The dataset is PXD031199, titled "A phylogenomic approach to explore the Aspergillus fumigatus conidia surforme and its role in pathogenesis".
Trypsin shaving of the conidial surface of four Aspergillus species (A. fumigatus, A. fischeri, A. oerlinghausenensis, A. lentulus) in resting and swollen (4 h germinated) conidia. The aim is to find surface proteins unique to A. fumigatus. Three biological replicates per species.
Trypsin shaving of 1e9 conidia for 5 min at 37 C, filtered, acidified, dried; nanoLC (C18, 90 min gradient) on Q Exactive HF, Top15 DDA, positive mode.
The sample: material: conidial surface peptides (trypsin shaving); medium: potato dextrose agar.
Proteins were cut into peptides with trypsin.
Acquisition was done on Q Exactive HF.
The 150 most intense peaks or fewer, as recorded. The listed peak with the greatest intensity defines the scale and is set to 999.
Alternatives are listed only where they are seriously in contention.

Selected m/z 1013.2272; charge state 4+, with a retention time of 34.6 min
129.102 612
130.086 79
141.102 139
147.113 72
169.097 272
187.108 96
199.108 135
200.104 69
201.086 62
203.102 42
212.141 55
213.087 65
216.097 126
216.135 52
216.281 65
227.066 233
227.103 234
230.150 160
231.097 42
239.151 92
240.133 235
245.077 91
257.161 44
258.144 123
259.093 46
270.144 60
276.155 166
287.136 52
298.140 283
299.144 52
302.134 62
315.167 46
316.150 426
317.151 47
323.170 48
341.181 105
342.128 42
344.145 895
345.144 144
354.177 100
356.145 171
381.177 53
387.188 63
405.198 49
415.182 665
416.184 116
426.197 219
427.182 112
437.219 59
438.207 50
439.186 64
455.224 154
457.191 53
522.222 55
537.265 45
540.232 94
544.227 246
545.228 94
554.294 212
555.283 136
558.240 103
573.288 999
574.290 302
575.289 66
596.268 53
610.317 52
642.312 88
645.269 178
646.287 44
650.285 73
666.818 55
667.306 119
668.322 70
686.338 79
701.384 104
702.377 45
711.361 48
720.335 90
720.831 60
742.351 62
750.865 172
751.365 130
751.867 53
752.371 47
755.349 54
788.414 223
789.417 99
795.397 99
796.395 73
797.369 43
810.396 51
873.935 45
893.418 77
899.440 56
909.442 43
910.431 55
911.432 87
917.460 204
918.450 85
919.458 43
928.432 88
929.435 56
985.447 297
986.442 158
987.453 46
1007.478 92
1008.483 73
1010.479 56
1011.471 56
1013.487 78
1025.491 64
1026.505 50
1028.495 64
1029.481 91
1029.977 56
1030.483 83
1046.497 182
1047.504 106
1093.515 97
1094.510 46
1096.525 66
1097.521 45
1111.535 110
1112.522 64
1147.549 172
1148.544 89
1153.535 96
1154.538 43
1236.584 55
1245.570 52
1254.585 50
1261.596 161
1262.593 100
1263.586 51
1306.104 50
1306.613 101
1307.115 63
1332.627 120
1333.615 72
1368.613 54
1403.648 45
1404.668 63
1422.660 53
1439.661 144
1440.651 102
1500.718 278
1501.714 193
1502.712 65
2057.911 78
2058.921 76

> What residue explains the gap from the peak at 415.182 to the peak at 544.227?
The difference is 129.045, which corresponds to glutamate (E), residue mass 129.043.

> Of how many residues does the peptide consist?
Length: 38 residues.

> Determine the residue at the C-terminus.
Lysine, written K.

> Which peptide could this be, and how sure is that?
[+42.0106]-SDVAETKPDPATNAPEAQKPEETTPAANTEESKPAEEK
Probability: 99%
Not ruled out: none in contention

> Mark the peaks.
y1-H2O: 129.102
y1-NH3: 130.086
int(PA-CO): 141.102
y1: 147.113
int(PA): 169.097
int(TP): 199.108
int(AQ): 200.104
int(AE): 201.086
y3²⁺: 203.102
int(TK-H2O): 212.141
int(PD): 213.087
int(TN): 216.097
int(SK): 216.135
b2-H2O: 227.066
int(PE): 227.103
int(TK): 230.150
int(ET): 231.097
int(PAA): 240.133
b2: 245.077
int(QK): 257.161
y2-H2O: 258.144
int(EE): 259.093
int(PAT): 270.144
y2: 276.155
int(ATN): 287.136
int(APE): 298.140
int(APE) isotope: 299.144
int(AET): 302.134
a3: 316.150
a3 isotope: 317.151
int(KPD): 341.181
b3: 344.145
int(PAAN): 354.177
int(PEE): 356.145
int(PDPA): 381.177
b7²⁺: 387.188
y3: 405.198
b4: 415.182
b4 isotope: 416.184
int(PEAQ): 426.197
int(PAEE): 427.182
int(PATNA): 455.224
int(PEET): 457.191
b5: 544.227
b5 isotope: 545.228
int(PEAQK): 554.294
int(PEETT): 558.240
y5: 573.288
y5 isotope: 574.290
y5 2nd isotope: 575.289
int(PDPATN): 596.268
b6: 645.269
y12²⁺: 666.818
y6: 701.384
b14²⁺: 720.335
b14²⁺ isotope: 720.831
y14-NH3²⁺: 742.351
y14²⁺: 750.865
y14²⁺ isotope: 751.365
y14²⁺ 2nd isotope: 751.867
y14²⁺ 3rd isotope: 752.371
y7: 788.414
y7 isotope: 789.417
y8-H2O: 899.440
y8: 917.460
b9: 985.447
b9 isotope: 986.442
b9 2nd isotope: 987.453
y9-H2O: 1028.495
y19²⁺: 1029.481
y19²⁺ isotope: 1029.977
y19²⁺ 2nd isotope: 1030.483
y9: 1046.497
y9 isotope: 1047.504
y10: 1147.549
y10 isotope: 1148.544
b11: 1153.535
b11 isotope: 1154.538
b12-H2O: 1236.584
b12: 1254.585
y11: 1261.596
y11 isotope: 1262.593
y11 2nd isotope: 1263.586
y12: 1332.627
b14: 1439.661
y14: 1500.718
y14 isotope: 1501.714
y14 2nd isotope: 1502.712

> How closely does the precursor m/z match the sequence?
Compared with the calculated m/z (1013.2291), the error amounts to -1.9 ppm.